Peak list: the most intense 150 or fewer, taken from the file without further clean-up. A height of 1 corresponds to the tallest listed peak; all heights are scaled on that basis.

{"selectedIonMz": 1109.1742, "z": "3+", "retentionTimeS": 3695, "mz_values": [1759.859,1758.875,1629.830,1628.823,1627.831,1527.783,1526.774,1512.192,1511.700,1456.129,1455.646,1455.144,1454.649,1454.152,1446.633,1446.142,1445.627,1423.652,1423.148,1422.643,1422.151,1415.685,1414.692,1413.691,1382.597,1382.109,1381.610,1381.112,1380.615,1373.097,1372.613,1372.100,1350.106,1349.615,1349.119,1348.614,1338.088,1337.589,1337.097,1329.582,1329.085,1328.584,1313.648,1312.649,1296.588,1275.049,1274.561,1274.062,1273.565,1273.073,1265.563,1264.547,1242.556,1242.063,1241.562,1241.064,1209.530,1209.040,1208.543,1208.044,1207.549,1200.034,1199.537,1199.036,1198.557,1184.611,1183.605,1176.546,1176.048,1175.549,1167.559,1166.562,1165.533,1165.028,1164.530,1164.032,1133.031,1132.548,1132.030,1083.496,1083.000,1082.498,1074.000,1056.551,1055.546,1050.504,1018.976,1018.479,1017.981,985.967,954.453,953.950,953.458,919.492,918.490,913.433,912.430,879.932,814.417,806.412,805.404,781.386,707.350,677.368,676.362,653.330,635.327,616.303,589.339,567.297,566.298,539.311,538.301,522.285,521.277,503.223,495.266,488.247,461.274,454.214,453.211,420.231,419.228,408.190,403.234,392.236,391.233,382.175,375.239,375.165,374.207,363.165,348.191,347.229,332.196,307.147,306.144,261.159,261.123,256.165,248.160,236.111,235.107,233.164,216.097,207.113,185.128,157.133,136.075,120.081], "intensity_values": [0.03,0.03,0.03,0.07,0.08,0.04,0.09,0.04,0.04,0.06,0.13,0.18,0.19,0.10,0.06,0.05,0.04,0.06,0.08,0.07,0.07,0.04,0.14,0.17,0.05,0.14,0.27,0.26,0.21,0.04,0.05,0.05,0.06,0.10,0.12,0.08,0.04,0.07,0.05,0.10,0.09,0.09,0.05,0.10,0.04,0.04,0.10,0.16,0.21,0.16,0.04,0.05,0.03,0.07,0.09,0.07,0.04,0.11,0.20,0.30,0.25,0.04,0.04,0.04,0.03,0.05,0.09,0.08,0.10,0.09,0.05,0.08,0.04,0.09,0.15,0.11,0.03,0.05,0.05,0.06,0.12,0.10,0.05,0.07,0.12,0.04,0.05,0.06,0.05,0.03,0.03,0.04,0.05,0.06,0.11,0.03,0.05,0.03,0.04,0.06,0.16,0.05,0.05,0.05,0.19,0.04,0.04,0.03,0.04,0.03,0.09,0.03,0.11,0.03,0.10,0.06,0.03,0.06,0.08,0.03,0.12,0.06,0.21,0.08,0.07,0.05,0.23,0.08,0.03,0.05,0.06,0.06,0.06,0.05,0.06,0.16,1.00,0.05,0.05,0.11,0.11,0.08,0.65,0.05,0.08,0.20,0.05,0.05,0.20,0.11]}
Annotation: y2 at 248.160; y3 at 347.229; y4 at 461.274; y5 at 589.339; y6 at 676.362; y7 at 805.404; y8 at 918.490; y9 at 1055.546; y10 at 1183.605; y11 at 1312.649; y12 at 1413.691; y12^2 at 707.350; y13 at 1526.774; y14 at 1627.831; y14^2 at 814.417; y15 at 1758.875; y15^2 at 879.932; y16^2 at 953.458; y17^2 at 1017.981; y18^2 at 1082.498; y19^2 at 1164.032; y20^2 at 1207.549; y21^2 at 1273.073; y22^2 at 1337.097; y23^2 at 1380.615; y24^2 at 1454.152; b2 at 235.107; b3 at 306.144; b4 at 419.228; b5 at 566.298; b6 at 653.330; b7 at 781.386; b8 at 912.430; y18-CH4SO^2 at 1050.504; y19-CH4SO^2 at 1132.030; y20-CH4SO^2 at 1175.549; y20-H2O^2 at 1198.557; y20-NH3^2 at 1199.036; y21-CH4SO^2 at 1241.064; y22-NH3^2 at 1328.584; y23-CH4SO^2 at 1348.614; y23-NH3^2 at 1372.100; y24-CH4SO^2 at 1422.151; y24-NH3^2 at 1445.627; b6-H2O at 635.327; a2 at 207.113; a4 at 391.233; a5 at 538.301; int(AL-CO) at 157.133; int(AL) at 185.128; int(SQ) at 216.097; int(LF-CO) at 233.164; int(AAL) at 256.165; int(LF) at 261.159; int(ALF) at 332.196; int(LFS) at 348.191; int(FSQ) at 363.165; int(AALF) at 403.234; Imm-F at 120.081; Imm-Y at 136.075; b2 M+1 at 236.111; b3 M+1 at 307.147; a4 M+1 at 392.236; b4 M+1 at 420.231; b5 M+1 at 567.297; y6 M+1 at 677.368; y7 M+1 at 806.412; b8 M+1 at 913.433; y8 M+1 at 919.492; y17^2 M+1 at 1018.479; y17^2 M+2 at 1018.976; y9 M+1 at 1056.551; y18^2 M+1 at 1083.000; y18^2 M+2 at 1083.496; y19^2 M+1 at 1164.530; y19^2 M+2 at 1165.028; y19^2 M+3 at 1165.533; y20-CH4SO^2 M+1 at 1176.048; y20-CH4SO^2 M+2 at 1176.546; y10 M+1 at 1184.611; y20-NH3^2 M+1 at 1199.537; y20-NH3^2 M+2 at 1200.034; y20^2 M+1 at 1208.044; y20^2 M+2 at 1208.543; y20^2 M+3 at 1209.040; y21-CH4SO^2 M+1 at 1241.562; y21-CH4SO^2 M+2 at 1242.063; y21-CH4SO^2 M+3 at 1242.556; y21^2 M+1 at 1273.565; y21^2 M+2 at 1274.062; y21^2 M+3 at 1274.561; y11 M+1 at 1313.648; y22-NH3^2 M+1 at 1329.085; y22-NH3^2 M+2 at 1329.582; y22^2 M+1 at 1337.589; y22^2 M+2 at 1338.088; y23-CH4SO^2 M+1 at 1349.119; y23-CH4SO^2 M+2 at 1349.615; y23-CH4SO^2 M+3 at 1350.106; y23-NH3^2 M+1 at 1372.613; y23^2 M+1 at 1381.112; y23^2 M+2 at 1381.610; y23^2 M+3 at 1382.109; y12 M+1 at 1414.692; y12 M+2 at 1415.685; y24-CH4SO^2 M+1 at 1422.643; y24-CH4SO^2 M+2 at 1423.148; y24-CH4SO^2 M+3 at 1423.652; y24^2 M+1 at 1454.649; y24^2 M+2 at 1455.144; y24^2 M+3 at 1455.646; y13 M+1 at 1527.783; y14 M+1 at 1628.823; y14 M+2 at 1629.830
Top candidate: YAALFSQMSYEEM[Oxidation]MTLTEQHLESQNVTK (prob. 0.95)
Modifications: oxidation on M13
Molecular formula: C143H221N35O50S3
Theoretical neutral mass: 3324.4989 Da
Precursor mass error: +0.6 ppm
Cleavages seen: 25 of 27
Taxon: Homo sapiens
Order taken from the database: Y1-A2, T27-K28

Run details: In terms of species, the sample is from Homo sapiens. The proteins had been digested by trypsin. Fragmentation was carried out by HCD.